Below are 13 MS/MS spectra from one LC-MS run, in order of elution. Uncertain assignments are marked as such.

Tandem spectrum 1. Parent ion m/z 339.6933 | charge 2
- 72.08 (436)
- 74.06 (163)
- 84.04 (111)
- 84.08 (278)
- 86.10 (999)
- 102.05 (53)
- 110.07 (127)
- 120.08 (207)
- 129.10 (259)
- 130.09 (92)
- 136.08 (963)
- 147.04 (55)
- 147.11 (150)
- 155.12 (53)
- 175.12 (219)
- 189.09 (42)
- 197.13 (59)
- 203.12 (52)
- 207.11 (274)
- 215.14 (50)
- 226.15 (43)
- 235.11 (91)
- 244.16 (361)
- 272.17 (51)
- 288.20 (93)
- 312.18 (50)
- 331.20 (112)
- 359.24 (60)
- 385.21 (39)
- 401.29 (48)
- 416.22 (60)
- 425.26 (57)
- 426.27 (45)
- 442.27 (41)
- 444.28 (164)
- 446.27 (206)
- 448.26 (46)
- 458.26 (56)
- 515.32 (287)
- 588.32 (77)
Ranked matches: not identified

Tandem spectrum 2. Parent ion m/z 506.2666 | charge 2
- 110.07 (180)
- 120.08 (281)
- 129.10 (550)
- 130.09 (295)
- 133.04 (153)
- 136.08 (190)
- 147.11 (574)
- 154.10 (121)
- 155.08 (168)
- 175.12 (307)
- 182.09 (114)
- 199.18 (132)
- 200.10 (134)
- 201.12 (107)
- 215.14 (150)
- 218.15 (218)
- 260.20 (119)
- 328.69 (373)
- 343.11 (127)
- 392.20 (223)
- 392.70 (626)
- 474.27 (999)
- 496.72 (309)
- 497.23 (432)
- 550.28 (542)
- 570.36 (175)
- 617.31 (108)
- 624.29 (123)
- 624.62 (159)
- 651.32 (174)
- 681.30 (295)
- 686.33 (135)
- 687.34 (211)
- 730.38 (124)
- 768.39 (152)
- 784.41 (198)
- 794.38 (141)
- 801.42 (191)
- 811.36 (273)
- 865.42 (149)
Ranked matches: unknown

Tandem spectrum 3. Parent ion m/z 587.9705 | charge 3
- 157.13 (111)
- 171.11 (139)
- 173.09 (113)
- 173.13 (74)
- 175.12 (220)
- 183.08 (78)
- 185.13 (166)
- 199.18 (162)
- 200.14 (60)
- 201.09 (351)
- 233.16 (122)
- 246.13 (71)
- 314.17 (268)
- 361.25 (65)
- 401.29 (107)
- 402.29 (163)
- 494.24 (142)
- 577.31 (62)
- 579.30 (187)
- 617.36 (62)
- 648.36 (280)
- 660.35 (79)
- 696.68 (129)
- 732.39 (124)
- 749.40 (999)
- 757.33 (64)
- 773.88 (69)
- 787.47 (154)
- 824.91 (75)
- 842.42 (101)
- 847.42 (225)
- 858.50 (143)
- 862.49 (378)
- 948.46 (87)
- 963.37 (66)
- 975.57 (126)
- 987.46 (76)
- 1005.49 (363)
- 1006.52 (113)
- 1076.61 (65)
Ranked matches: unknown
A peptide near this m/z would explain some peaks: GLGTDDDTLIR, 2+, precursor 588.30. Ions: 171.11 [b2], 175.12 [y1], 401.29 [y3], 617.36 [y5], 732.39 [y6], 847.42 [y7], 948.46 [y8], 1005.49 [y9]

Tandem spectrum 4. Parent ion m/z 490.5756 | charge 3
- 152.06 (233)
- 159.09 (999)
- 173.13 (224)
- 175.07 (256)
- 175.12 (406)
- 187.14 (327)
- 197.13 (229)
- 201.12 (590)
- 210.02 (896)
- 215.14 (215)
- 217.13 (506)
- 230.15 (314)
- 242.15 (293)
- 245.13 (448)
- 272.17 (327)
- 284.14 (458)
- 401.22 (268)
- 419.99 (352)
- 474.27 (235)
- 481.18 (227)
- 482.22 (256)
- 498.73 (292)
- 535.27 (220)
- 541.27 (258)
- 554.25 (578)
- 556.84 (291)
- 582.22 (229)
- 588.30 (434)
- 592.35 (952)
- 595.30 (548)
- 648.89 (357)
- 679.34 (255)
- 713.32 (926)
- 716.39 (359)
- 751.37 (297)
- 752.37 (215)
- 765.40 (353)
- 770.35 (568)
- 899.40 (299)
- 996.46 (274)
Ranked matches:
#1 WDPKTGQSPSNPR: unlikely, 30%
#2 FLEEYLSSTPQR: unlikely, 5%
Annotation (best match):
- 152.06 (233) (?)
- 159.09 (999) (immonium W)
- 173.13 (224) (?)
- 175.07 (256) (?)
- 175.12 (406) (y1)
- 187.14 (327) (?)
- 197.13 (229) (?)
- 201.12 (590) (?)
- 210.02 (896) (?)
- 215.14 (215) (?)
- 217.13 (506) (?)
- 230.15 (314) (?)
- 242.15 (293) (?)
- 245.13 (448) (?)
- 272.17 (327) (y2)
- 284.14 (458) (?)
- 401.22 (268) (?)
- 419.99 (352) (?)
- 474.27 (235) (?)
- 481.18 (227) (?)
- 482.22 (256) (?)
- 498.73 (292) (?)
- 535.27 (220) (?)
- 541.27 (258) (?)
- 554.25 (578) (?)
- 556.84 (291) (?)
- 582.22 (229) (?)
- 588.30 (434) (?)
- 592.35 (952) (?)
- 595.30 (548) (?)
- 648.89 (357) (?)
- 679.34 (255) (?)
- 713.32 (926) (?)
- 716.39 (359) (?)
- 751.37 (297) (?)
- 752.37 (215) (?)
- 765.40 (353) (?)
- 770.35 (568) (?)
- 899.40 (299) (?)
- 996.46 (274) (?)

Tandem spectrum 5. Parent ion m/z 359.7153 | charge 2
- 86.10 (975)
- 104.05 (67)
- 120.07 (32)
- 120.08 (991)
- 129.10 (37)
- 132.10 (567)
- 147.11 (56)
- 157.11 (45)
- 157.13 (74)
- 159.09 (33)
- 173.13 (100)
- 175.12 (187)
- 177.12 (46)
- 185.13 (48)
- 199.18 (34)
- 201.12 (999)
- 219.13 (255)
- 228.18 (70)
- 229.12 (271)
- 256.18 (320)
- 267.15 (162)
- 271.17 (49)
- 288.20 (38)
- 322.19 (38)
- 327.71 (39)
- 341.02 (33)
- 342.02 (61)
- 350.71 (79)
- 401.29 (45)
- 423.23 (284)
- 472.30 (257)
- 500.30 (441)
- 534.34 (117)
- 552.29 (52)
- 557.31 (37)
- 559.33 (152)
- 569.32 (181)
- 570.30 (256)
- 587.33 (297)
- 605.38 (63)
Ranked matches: not identified

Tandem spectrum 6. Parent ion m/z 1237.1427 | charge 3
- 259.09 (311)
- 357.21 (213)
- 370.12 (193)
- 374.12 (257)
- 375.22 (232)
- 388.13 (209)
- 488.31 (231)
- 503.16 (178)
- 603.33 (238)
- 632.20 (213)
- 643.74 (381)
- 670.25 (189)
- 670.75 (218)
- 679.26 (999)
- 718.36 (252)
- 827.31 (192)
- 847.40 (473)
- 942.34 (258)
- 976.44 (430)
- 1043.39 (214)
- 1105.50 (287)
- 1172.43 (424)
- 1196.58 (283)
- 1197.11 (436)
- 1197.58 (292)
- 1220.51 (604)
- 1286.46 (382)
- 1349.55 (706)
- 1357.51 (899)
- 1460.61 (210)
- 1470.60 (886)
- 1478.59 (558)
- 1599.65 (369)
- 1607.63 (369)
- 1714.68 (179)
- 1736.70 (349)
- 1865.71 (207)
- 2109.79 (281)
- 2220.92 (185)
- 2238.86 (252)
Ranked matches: no confident match

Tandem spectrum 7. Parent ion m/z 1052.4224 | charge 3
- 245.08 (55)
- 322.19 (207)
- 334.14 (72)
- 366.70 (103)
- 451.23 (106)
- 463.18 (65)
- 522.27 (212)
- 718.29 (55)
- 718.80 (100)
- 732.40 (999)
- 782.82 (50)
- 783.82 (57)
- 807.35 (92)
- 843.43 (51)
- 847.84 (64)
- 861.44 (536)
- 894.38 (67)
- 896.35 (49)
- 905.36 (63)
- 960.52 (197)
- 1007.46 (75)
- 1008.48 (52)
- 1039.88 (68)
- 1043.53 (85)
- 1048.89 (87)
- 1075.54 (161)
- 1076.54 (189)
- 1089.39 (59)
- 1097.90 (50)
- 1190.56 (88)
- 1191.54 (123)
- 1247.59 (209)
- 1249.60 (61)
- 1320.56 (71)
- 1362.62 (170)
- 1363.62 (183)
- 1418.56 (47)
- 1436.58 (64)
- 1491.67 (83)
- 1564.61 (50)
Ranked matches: no peptide assigned

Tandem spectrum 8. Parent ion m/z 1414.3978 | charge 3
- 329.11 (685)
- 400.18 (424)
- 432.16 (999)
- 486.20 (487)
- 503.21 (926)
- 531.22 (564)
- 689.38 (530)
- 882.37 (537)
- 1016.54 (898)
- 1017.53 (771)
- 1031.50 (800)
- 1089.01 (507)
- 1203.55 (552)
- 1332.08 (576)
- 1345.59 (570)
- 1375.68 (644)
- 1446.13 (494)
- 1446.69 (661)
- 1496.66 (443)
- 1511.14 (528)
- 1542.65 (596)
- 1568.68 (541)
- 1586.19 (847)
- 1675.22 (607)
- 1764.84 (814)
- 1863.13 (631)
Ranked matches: no reliable match

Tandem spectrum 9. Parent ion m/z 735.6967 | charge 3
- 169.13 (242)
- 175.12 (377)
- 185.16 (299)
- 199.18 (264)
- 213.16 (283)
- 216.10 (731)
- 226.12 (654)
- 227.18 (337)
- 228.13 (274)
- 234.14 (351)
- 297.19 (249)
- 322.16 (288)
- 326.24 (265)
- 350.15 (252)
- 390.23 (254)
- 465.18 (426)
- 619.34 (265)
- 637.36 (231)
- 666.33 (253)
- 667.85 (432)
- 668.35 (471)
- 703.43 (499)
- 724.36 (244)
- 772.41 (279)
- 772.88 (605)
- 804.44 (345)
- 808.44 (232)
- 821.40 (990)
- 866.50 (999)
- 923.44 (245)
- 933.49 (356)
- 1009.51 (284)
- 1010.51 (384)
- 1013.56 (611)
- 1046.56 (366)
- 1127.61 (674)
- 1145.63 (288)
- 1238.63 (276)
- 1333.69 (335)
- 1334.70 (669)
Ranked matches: no confident match

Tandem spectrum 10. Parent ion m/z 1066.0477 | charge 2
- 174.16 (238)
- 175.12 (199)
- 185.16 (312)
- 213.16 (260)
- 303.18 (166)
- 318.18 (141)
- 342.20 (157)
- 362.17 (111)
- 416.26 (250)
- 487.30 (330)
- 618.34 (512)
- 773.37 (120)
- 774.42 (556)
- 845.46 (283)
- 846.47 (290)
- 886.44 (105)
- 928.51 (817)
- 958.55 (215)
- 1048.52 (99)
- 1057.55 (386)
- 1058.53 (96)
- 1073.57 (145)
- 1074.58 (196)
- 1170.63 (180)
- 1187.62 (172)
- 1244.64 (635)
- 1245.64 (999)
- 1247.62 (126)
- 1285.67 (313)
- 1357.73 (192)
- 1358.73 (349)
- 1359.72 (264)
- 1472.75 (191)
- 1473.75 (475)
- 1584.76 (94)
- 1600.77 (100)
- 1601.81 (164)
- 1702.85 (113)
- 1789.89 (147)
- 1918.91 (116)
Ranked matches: no reliable match

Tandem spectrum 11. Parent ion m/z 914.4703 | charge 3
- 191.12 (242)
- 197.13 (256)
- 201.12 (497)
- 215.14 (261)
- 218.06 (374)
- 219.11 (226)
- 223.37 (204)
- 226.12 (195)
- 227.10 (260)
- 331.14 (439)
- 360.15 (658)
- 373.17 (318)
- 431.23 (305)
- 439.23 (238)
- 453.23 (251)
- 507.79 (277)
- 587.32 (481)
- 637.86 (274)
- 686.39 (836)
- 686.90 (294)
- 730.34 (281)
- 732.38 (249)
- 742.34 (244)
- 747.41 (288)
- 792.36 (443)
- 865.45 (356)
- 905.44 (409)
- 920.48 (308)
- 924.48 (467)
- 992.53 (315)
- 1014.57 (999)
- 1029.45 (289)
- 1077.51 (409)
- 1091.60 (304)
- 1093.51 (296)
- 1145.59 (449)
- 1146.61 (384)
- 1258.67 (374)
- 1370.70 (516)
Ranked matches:
#1 SLEASMPGAQVLGNQIMPGLLNMEIK: possible, 60%
Annotation:
- 191.12 (242) (?)
- 197.13 (256) (?)
- 201.12 (497) (b2)
- 215.14 (261) (?)
- 218.06 (374) (?)
- 219.11 (226) (?)
- 223.37 (204) (?)
- 226.12 (195) (int(PGA))
- 227.10 (260) (?)
- 331.14 (439) (?)
- 360.15 (658) (?)
- 373.17 (318) (?)
- 431.23 (305) (?)
- 439.23 (238) (?)
- 453.23 (251) (?)
- 507.79 (277) (y9++)
- 587.32 (481) (?)
- 637.86 (274) (?)
- 686.39 (836) (?)
- 686.90 (294) (?)
- 730.34 (281) (?)
- 732.38 (249) (?)
- 742.34 (244) (?)
- 747.41 (288) (y6)
- 792.36 (443) (?)
- 865.45 (356) (?)
- 905.44 (409) (?)
- 920.48 (308) (?)
- 924.48 (467) (?)
- 992.53 (315) (?)
- 1014.57 (999) (y9)
- 1029.45 (289) (?)
- 1077.51 (409) (?)
- 1091.60 (304) (?)
- 1093.51 (296) (?)
- 1145.59 (449) (y10)
- 1146.61 (384) (?)
- 1258.67 (374) (y11)
- 1370.70 (516) (?)

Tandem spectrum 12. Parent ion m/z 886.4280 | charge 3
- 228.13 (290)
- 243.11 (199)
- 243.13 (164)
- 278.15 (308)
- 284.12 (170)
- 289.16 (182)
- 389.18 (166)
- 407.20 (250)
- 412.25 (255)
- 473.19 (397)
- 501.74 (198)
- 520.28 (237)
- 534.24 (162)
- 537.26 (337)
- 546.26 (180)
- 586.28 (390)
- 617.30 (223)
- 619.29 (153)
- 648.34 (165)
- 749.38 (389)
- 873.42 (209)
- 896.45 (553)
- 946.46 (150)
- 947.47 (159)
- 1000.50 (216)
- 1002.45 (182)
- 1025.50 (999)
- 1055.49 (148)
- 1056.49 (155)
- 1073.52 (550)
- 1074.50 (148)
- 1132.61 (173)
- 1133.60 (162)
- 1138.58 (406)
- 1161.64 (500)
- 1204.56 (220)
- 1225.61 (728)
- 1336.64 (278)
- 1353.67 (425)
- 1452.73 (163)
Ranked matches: no confident match
A peptide near this m/z would explain some peaks: TENQISSLEAMVQSIEFTQIEMK, 3+, precursor 886.09. Ions: 278.15 [y2], 407.20 [y3], 520.28 [y4], 586.28 [b5], 648.34 [y5], 749.38 [y6], 896.45 [y7], 1025.50 [y8], 1073.52 [b10], 1138.58 [y9], 1204.56 [b11], 1225.61 [y10], 1353.67 [y11]

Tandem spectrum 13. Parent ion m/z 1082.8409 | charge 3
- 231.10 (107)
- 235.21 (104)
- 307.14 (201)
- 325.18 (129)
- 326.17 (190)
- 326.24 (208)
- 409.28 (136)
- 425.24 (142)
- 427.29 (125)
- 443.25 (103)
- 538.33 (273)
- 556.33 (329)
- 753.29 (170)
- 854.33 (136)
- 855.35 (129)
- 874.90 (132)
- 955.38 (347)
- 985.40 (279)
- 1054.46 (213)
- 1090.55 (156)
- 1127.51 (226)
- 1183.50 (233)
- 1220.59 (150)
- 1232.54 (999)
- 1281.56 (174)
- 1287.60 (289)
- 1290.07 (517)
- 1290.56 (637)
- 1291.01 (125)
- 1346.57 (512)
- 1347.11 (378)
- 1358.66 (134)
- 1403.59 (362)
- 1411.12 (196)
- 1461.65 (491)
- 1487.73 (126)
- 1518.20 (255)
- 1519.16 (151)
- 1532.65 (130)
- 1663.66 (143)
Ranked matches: no confident match

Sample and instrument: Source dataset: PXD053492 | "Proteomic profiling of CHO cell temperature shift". In terms of species, the sample is from Cricetulus griseus. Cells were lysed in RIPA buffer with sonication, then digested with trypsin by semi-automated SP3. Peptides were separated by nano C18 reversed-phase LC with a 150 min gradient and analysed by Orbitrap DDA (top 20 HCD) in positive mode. Conditions of this sample: strain: CHO-K1 (monoclonal antibody producing); material: cells; medium: SFM-II; treatment: temperature shift to 31 °C. The proteins were cleaved with trypsin. The peptide ions were fragmented by HCD; the mass spectrometer was Orbitrap Eclipse.